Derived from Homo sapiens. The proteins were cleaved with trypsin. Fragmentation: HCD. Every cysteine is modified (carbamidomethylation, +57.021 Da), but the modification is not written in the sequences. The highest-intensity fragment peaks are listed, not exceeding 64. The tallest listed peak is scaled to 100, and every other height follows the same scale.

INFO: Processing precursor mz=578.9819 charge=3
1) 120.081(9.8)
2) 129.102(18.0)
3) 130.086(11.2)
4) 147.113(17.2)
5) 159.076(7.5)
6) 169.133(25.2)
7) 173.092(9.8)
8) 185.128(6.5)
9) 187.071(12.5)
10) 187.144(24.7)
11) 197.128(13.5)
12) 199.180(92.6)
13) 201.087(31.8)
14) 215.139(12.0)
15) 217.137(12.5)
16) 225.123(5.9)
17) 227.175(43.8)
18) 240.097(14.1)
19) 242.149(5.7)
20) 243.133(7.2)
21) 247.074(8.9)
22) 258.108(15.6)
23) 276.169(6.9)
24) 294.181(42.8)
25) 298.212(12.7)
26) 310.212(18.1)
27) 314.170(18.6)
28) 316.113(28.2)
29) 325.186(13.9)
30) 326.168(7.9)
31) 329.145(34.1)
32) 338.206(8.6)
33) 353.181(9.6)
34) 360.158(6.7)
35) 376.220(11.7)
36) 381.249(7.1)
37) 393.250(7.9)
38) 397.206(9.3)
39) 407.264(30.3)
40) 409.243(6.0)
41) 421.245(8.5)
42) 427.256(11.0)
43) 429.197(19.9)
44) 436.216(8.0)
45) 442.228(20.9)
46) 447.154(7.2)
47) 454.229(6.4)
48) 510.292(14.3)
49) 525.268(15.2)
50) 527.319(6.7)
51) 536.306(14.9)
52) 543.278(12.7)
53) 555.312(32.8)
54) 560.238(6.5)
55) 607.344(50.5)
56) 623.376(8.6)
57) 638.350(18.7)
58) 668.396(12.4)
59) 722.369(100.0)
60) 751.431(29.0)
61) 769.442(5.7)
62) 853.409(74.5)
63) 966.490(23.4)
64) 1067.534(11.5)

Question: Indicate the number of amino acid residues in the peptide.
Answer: 15 residues.

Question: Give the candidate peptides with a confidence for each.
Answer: LLAEQLTLMDAELFK
Posterior probability: 0.99
Not ruled out: -

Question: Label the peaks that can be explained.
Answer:
| m/z | ion |
|---|---|
| 722.369 | y6 |
| 199.180 | a2 |
| 853.409 | y7 |
| 607.344 | y5 |
| 227.175 | b2 |
| 294.181 | y2 |
| 329.145 | internal AEQ |
| 555.312 | b5 |
| 201.087 | internal AE |
| 407.264 | y3 |
| 751.431 | b7-H2O |
| 316.113 | internal DAE |
| 187.144 | internal LT-CO |
| 966.490 | y8 |
| 442.228 | internal LAEQ |
| 429.197 | internal DAEL |
| 314.170 | internal LAE |
| 129.102 | y1-H2O |
| 147.113 | y1 |
| 258.108 | internal EQ |
| 525.268 | y9-H2O++ |
| 536.306 | y4 |
| 240.097 | internal EQ-H2O |
| 197.128 | internal LT-H2O |
| 298.212 | b3 |
| 187.071 | internal DA |
| 668.396 | b6 |
| 215.139 | internal LT |
| 1067.534 | y9 |
| 130.086 | y1-NH3 |
| 427.256 | b4 |
| 120.081 | immonium F |
| 173.092 | internal AE-CO |
| 247.074 | internal MD |
| 159.076 | internal DA-CO |
| 447.154 | internal MDAE |
| 243.133 | internal EL |
| 276.169 | y2-H2O |
| 360.158 | internal LMD |
| 527.319 | a5 |
| 185.128 | internal LA |
| 409.243 | b4-H2O |
| 225.123 | internal EL-H2O |
| 769.442 | b7 |
| 242.149 | internal QL |

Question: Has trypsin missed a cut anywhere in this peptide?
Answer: No site was missed.

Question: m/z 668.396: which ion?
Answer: m/z 668.396 = b6; the first 6 residues (LLAEQL), charge 1+.

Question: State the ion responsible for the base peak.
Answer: That's y6 at m/z 722.369, in other words the last 6 residues (DAELFK), charge 1+.

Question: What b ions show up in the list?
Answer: b2, b3, b4, b5, b6 and b7.